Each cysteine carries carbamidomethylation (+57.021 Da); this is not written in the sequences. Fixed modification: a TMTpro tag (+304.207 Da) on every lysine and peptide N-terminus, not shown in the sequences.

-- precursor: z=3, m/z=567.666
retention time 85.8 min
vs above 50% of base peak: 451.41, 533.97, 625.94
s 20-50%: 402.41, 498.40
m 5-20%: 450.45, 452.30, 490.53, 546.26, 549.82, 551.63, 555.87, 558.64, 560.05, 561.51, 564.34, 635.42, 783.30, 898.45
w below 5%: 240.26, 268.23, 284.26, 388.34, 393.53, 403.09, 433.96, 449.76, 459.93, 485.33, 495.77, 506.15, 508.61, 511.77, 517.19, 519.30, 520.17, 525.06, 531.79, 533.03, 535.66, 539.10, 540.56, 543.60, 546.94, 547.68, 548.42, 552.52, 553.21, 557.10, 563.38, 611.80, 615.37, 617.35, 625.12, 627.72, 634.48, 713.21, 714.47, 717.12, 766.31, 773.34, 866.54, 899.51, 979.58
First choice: FYPADPAALK
Certainty: confident
PTMs: only the fixed ones
Molecular formula: C69[13C]14H127N13[15N]4O20
Monoisotopic mass: 1699.9794 Da
Share of listed intensity explained: 41%
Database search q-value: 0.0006
Source protein: FERM domain-containing protein 5 (FRMD5, Q7Z6J6)
Position in protein: 96-105
Observed mass: 1699.976 Da
Residues the ladder does not order: F1-Y2, P3-A4
Fragment annotation: [(451.41, "y1"), (533.97, "b7^2+"), (498.40, "b6^2+"), (402.41, "y5^2+"), (898.45, "b5"), (564.34, "y2"), (635.42, "y3"), (459.93, "y6^2+"), (899.51, "b5 isotope"), (615.37, "b2"), (449.76, "b5^2+")]

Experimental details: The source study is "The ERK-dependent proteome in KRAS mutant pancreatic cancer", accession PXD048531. Taxonomy: Homo sapiens. Experimental condition: material: cultured cells; health: pancreatic ductal adenocarcinoma (KRAS mutant); extract: total peptides (global proteome); multiplexed conditions: SCH772984 1 uM vs vehicle (DMSO), 1 h and 24 h; fraction: 15. Protein cleavage by trypsin. Mass spectrometer: Orbitrap Fusion Lumos. Fragmentation method: CID. Expect fragment mass errors of up to 0.5 m/z.